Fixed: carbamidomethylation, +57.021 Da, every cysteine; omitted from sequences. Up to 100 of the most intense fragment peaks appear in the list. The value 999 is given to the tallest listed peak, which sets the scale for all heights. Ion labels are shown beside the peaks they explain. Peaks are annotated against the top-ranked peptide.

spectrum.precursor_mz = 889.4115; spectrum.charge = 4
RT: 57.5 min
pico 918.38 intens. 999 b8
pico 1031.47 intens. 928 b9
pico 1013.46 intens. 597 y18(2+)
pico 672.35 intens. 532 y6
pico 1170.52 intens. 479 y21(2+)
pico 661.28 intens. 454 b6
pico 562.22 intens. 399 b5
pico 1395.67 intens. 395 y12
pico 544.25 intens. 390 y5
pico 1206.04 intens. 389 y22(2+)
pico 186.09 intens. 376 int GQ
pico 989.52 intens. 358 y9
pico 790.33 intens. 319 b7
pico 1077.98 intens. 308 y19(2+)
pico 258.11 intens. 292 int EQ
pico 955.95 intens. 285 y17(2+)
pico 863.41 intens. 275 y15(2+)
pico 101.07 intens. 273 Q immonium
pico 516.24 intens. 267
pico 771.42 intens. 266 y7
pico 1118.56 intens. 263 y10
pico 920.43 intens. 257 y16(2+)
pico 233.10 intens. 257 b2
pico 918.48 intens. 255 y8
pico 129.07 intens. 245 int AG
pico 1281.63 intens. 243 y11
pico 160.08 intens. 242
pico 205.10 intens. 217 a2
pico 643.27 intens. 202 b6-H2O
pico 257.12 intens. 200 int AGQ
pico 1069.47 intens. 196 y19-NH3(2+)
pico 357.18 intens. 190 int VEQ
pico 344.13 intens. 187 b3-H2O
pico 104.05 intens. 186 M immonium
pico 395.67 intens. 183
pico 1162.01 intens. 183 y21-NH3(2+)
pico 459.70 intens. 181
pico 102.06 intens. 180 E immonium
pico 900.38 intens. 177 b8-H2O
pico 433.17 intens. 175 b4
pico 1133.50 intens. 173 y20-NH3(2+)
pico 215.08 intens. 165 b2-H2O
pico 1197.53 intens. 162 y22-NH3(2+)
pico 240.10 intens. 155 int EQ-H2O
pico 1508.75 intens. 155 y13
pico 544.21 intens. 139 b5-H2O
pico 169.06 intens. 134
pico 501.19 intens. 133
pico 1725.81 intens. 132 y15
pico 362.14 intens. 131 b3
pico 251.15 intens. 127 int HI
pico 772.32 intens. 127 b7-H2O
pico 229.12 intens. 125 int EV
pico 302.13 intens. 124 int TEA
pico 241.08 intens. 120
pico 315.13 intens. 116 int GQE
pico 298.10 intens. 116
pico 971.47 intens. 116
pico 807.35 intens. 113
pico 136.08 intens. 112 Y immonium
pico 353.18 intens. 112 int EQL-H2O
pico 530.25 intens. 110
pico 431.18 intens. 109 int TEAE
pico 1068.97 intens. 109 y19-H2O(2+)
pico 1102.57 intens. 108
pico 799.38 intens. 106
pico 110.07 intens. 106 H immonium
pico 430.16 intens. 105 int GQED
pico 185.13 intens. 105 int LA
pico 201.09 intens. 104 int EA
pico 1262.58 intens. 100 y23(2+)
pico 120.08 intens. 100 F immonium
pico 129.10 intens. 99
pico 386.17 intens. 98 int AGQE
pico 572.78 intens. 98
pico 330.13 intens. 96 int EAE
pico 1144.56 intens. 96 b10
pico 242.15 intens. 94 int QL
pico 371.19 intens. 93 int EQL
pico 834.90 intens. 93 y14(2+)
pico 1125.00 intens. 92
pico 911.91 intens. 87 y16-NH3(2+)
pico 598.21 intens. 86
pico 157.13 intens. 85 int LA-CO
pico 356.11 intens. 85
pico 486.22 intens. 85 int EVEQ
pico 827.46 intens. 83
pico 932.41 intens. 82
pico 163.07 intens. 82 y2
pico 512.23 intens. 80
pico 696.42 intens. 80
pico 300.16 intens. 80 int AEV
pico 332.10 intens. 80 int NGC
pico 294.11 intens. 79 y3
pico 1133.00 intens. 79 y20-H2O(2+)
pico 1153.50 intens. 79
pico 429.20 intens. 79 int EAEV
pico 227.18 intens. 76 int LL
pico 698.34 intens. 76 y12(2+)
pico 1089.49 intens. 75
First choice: MTEAEVEQLLAGQEDANGCINYEAFVKHIMSG
Reliability: 99%
Could also be: none in contention
Modified residues: only the fixed ones
Chemical formula: C151H236N40O53S3
Theoretical neutral mass: 3553.6164 Da
Intensity explained: 85%
Cleavages seen: 27 of 31
Organism: Homo sapiens
Neutral mass: 3553.617 Da
Order not fixed by the main ion series: M1-T2, G12-Q13, H28-I29, S31-G32

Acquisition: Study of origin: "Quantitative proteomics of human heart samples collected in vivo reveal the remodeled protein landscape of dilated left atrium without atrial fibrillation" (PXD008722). The biological material was derived from Homo sapiens. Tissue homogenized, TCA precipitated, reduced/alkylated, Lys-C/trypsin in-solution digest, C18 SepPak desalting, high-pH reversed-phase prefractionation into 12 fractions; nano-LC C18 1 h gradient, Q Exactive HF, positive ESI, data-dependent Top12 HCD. Recorded for this sample: material: right atrium biopsy; clinical group: mitral valve regurgitation; fraction: 4. The peptides come from proteins digested with trypsin. Fragmentation technique: HCD.